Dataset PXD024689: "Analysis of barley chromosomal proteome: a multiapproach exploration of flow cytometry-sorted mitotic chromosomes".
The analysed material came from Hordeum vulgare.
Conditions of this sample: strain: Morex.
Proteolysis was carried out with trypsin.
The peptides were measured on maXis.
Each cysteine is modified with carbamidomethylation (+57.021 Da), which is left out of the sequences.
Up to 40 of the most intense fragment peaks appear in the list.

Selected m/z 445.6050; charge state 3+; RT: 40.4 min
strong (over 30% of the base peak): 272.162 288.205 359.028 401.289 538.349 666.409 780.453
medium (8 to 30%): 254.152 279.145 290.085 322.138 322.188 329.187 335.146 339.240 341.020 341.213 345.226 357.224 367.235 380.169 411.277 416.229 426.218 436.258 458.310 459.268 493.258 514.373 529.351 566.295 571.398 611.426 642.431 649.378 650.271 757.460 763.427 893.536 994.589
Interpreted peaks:
| m/z | ion |
|---|---|
| 288.205 | y2 |
| 401.289 | y3 |
| 538.349 | y4 |
| 666.409 | y5 |
| 780.453 | y6 |
| 893.536 | y7 |
| 994.589 | y8 |
| 649.378 | y5-NH3 |
| 763.427 | y6-NH3 |
| 254.152 | int GLT-H2O |
| 272.162 | int GLT |
| 380.169 | int NQH |
| 493.258 | int LNQH |
Leading candidate: AVGLTLNQHLLR
Probability: 99%
Calculated mass: 1333.7830 Da
Explained intensity: 55%
Bond coverage: 7 of 11
Organism: Hordeum vulgare
Precursor neutral mass: 1333.793 Da